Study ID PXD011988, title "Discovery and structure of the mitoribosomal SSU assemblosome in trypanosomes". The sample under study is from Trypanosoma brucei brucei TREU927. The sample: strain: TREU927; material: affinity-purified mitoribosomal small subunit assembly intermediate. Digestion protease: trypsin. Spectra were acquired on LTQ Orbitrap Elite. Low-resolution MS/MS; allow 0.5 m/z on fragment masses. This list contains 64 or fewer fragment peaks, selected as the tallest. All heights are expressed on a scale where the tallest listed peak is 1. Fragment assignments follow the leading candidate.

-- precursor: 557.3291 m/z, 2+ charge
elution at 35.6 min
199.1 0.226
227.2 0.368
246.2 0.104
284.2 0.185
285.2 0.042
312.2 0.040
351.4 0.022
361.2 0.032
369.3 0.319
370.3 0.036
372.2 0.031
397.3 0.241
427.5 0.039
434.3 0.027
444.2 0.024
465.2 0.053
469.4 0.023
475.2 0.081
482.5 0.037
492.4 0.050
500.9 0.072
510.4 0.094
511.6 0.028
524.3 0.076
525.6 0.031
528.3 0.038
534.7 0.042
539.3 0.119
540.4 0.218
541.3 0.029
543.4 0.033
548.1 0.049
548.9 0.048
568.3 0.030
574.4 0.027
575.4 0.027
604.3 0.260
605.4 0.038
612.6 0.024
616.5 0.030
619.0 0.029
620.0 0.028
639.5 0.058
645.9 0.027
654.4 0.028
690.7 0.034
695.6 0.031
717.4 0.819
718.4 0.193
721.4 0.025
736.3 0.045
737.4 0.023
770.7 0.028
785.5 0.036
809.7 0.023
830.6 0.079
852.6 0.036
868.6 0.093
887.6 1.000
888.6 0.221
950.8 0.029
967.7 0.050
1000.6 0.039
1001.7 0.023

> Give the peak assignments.
246.2 (y2 +VK); 361.2 (y3 +D); 475.2 (y4 +N); 604.3 (y5 +E); 717.4 (y6 +I); 830.6 (y7 +I); 887.6 (y8 +G); 1000.6 (y9 +L); 227.2 (b2 +IL); 284.2 (b3 +G); 397.3 (b4 +I); 510.4 (b5 +I); 639.5 (b6 +E); 868.6 (b8 +ND); 967.7 (b9 +V); 492.4 (b5-18); 199.1 (a2); 369.3 (a4); 605.4 (y5 isotope); 718.4 (y6 isotope); 888.6 (y8 isotope); 1001.7 (y9 isotope)

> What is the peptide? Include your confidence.
ILGIIENDVK 99%

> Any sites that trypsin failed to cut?
None.

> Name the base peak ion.
m/z 887.6 is assigned as y8, that is, the last 8 residues (GIIENDVK), charge 1+.

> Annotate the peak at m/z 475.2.
The ion observed at m/z 475.2 is y4. It represents the last 4 residues (NDVK), charge 1+.

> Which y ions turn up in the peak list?
y2, y3, y4, y5, y6, y7, y8 and y9.